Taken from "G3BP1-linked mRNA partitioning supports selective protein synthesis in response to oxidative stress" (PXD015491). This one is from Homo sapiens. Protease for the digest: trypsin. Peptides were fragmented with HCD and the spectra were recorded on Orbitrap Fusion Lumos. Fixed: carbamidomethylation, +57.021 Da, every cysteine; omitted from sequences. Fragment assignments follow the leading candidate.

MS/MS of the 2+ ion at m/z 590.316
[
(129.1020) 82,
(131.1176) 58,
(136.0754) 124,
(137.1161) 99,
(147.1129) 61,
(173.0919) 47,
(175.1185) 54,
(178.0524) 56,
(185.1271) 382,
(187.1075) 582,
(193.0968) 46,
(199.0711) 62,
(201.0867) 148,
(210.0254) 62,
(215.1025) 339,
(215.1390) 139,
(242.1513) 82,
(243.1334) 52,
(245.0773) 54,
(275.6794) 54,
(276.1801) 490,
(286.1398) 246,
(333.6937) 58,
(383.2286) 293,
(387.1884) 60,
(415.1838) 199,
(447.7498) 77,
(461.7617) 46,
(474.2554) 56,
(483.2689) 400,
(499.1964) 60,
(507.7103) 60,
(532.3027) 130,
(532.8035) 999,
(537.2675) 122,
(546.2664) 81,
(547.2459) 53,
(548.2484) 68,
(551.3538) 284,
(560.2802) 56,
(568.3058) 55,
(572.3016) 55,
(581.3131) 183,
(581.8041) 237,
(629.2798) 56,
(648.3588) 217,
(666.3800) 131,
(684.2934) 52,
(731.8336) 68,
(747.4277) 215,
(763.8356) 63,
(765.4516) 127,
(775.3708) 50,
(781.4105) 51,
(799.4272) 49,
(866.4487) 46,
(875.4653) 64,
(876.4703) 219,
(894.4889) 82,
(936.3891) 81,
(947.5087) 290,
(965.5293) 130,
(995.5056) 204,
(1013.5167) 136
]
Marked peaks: y1+ 185.1271; y4+ 551.3538; y5+ 666.3800; y5++ 333.6937; y6+ 765.4516; y6++ 383.2286; y7+ 894.4889; y7++ 447.7498; y8+ 965.5293; y8++ 483.2689; y9++ 532.8035; b2+ 215.1025; b3+ 286.1398; b4+ 415.1838; b6+ 629.2798; b9+ 995.5056; a2+ 187.1075; a4+ 387.1884; precursor-H2O++ 581.3131; precursor-NH3++ 581.8041; int. AE-CO 173.0919; int. AE 201.0867
Leading candidate: DVAEVDTVR[Label:13C(6)15N(4)]R[Label:13C(6)15N(4)]
ID confidence: very strong
Modified residues: a heavy SILAC label on R9 and a heavy SILAC label on R10
Monoisotopic mass: 1178.6158 Da
Intensity explained: 57%
Bonds covered: 7 of 9
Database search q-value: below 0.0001
Protein match: Plectin (PLEC, Q15149)